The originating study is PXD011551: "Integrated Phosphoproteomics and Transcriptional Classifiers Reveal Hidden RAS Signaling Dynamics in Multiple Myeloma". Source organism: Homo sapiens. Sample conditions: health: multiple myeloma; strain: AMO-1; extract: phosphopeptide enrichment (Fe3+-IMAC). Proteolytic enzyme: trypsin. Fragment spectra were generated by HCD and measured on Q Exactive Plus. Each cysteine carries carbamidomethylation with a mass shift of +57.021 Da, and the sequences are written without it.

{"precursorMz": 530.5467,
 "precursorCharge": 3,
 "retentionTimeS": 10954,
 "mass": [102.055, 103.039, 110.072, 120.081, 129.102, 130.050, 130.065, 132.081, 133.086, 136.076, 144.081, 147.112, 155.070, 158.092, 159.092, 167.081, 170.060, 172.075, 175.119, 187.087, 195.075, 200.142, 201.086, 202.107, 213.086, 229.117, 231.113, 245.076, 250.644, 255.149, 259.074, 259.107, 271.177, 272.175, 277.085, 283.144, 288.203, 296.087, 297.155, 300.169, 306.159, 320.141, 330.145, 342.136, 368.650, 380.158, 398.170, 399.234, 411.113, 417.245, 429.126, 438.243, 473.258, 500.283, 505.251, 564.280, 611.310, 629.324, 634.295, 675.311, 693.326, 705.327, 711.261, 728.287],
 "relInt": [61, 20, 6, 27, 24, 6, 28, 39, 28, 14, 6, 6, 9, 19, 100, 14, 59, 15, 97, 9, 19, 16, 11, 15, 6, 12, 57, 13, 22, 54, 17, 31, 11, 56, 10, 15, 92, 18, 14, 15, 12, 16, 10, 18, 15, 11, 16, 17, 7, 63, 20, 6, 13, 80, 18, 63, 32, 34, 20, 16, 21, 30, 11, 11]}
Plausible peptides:
  WLDES(+79.97)DAEM(+15.99)ELR: firm
Calculated mass: 1588.6117 Da
Explained intensity: 46%
Bond coverage: 6 of 11
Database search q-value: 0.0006
Organism: Homo sapiens
Measured neutral mass: 1588.618 Da
Peak assignments: immonium E (102.055), y1-NH3 (158.092), immonium W (159.092), y1 (175.119), y2-NH3 (271.177), a2 (272.175), y2 (288.203), b2 (300.169), y3-H2O (399.234), y3 (417.245), y4-CH4SO (500.283), y4 (564.280), y5-CH4SO (629.324), y5-H2O (675.311), y5 (693.326), b6-H3PO4 (728.287)